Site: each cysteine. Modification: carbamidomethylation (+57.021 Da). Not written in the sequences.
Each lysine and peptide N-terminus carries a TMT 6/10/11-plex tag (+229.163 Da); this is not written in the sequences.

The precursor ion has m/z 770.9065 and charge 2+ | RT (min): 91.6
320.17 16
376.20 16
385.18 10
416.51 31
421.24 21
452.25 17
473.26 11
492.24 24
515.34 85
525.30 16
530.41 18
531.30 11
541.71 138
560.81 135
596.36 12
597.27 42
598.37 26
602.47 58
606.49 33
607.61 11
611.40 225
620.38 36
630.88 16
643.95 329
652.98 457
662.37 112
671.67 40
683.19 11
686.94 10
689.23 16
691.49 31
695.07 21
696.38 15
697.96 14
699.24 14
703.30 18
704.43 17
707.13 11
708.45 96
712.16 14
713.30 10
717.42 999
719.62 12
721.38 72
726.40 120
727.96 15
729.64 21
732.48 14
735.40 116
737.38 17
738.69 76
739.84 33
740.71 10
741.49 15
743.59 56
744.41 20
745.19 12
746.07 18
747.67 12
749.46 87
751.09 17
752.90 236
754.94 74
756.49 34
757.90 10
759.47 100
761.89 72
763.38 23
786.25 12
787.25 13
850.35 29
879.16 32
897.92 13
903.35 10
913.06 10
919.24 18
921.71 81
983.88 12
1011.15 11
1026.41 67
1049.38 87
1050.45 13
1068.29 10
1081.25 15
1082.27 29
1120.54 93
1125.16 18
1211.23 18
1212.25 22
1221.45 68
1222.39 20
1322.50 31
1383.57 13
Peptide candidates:
  SVVFTSAQATTEA, near certain, 99%
Modifications: only the fixed ones | Calculated monoisotopic mass: 1539.7983 Da | Precursor mass error: +0.1 ppm | Bonds covered: 9 of 12 | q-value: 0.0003 | From protein: Carbonic anhydrase 14 (CA14, Q9ULX7) | Species: Homo sapiens | Order taken from the database: S1-V3, E12-A13
Peak assignments:
y4+	421.24
y5+	492.24
b3+	515.34
y6+	620.38
b4+	662.37
a5+	735.40
parent-H2O++	761.89
b5+	763.38
b6+	850.35
y9+	879.16
b7+	921.71
y10+	1026.41
b8+	1049.38
b8+ 13C	1050.45
b9+	1120.54
b10+	1221.45
b10+ 13C	1222.39
b11+	1322.50

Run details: The sample derives from Homo sapiens. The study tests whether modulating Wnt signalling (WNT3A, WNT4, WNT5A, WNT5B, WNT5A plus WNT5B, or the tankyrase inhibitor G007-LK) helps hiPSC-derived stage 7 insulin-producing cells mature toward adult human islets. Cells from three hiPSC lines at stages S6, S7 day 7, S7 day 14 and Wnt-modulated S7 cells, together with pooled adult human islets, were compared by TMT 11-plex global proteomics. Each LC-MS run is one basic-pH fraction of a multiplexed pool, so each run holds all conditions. Cells and islets lysed, FASP digestion, TMT 11-plex labelling, offline basic pH reversed-phase fractionation into 12 fractions; nanoLC (Accucore C18, 2.5 h gradient) on Orbitrap Fusion with multi-notch SPS-MS3 quantification. enzyme=trypsin. Spectra were recorded on Orbitrap Fusion using CID fragmentation. Fragment m/z values are accurate only to about 0.5.